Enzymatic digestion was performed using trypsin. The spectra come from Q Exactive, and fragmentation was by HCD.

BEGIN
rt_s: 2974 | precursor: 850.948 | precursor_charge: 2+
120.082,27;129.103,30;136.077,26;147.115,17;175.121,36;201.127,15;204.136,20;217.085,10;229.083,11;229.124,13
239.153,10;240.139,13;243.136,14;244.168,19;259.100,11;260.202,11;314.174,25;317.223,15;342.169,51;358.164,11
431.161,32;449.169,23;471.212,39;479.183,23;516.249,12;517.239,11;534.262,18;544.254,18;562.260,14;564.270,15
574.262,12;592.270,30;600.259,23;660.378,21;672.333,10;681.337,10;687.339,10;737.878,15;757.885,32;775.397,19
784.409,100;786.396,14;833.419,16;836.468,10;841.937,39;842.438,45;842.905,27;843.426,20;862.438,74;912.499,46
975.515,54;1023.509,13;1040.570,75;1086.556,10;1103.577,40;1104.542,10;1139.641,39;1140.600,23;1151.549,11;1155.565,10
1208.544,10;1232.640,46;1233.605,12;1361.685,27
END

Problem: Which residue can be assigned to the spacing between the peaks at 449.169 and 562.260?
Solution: Peak-to-peak difference 113.091; matches leucine or isoleucine (L/I), residue mass 113.084.

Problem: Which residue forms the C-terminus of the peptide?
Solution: Residue: arginine (R).

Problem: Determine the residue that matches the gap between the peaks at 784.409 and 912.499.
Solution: For a gap of 128.090, the match is lysine (K), with residue mass 128.095.

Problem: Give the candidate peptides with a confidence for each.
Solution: {"EGFDLVQKPSYYVR": "99%"}

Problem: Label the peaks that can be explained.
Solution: y1 = 175.121; y5 = 687.339; y6 = 784.409; y7 = 912.499; y8 = 1040.570; y9 = 1139.641; b4 = 449.169; b5 = 562.260; y8-NH3 = 1023.509; b4-H2O = 431.161; b5-H2O = 544.254; a5 = 534.262; parent-H2O++ = 841.937; parent-NH3++ = 842.438; F immonium = 120.082; Y immonium = 136.077

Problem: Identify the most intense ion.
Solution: The peak at m/z 784.409 comes from y6, that is, the last 6 residues (PSYYVR), charge 1+.